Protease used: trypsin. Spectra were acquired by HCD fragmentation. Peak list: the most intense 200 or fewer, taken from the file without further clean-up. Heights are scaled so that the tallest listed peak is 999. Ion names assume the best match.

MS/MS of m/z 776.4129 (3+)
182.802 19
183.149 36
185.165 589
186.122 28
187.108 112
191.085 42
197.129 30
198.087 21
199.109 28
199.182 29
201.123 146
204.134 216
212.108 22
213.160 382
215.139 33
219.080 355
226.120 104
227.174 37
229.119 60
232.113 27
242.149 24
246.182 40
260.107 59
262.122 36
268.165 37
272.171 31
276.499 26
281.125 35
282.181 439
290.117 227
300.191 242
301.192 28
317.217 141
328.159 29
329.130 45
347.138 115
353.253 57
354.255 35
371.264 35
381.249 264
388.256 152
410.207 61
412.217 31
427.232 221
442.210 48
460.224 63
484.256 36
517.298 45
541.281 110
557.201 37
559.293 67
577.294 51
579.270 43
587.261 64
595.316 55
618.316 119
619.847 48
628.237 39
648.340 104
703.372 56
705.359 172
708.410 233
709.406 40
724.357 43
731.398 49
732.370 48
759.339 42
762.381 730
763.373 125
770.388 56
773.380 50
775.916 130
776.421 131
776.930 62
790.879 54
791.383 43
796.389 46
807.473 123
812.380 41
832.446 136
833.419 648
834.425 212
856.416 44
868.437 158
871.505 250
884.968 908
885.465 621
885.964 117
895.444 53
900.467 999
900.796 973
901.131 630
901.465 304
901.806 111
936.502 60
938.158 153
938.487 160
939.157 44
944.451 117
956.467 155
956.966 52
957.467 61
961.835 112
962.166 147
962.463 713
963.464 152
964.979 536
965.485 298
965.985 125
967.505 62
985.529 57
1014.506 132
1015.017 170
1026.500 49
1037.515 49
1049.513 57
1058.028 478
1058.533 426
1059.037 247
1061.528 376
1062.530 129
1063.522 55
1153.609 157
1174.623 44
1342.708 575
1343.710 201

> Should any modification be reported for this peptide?
Yes, it is modified: carbamidomethylation on C5 and deamidation on Q19.

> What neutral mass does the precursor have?
The m/z less the proton mass (1.00728), all multiplied by 3, is 2326.217 Da.

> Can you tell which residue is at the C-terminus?
That is lysine (K).

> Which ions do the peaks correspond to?
884.968  y18^2
762.381  y8
962.463  y10
833.419  y9
885.465  y18^2+i
185.165  a2
1342.708  y14
964.979  y19^2
1058.028  y21^2
282.181  b3-18
1058.533  y21^2+i
213.160  b2
1061.528  y11
965.485  y19^2+i
381.249  b4-18
1059.037  y21^2+2i
300.191  b3
427.232  int PSNK
204.134  y2
834.425  y9+i
1343.710  y14+i
705.359  y7
1153.609  b11
956.467  y19-17^2
388.256  y4
963.464  y10+i
201.123  int LS
317.217  y3
1014.506  y20^2
1062.530  y11+i
965.985  y19^2+2i
944.451  y10-18
885.964  y18^2+2i
347.138  int SVC(cam)
187.108  y2-17
541.281  b5-18
648.340  y6
559.293  b5
460.224  int LSVC(cam)
967.505  b9-18
957.467  y19-17^2+2i
229.119  int VE
260.107  int VC(cam)
1049.513  y21-17^2
595.316  int PSNKPA
956.966  y19-17^2+i
329.130  int SVC(cam)-18
517.298  y5
1174.623  y12
484.256  b9-18^2
301.192  b3+i
186.122  y2-18
232.113  int VC(cam)-28
242.149  int ALG

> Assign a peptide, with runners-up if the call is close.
{"VLSVC(cam)PSNKPAIVEAGGMQ(deam)ALGK": "99%"}

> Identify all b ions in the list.
b2, b3, b5 and b11.

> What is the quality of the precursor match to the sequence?
Taking 776.4081 as the calculated m/z, the error equals +6.2 ppm.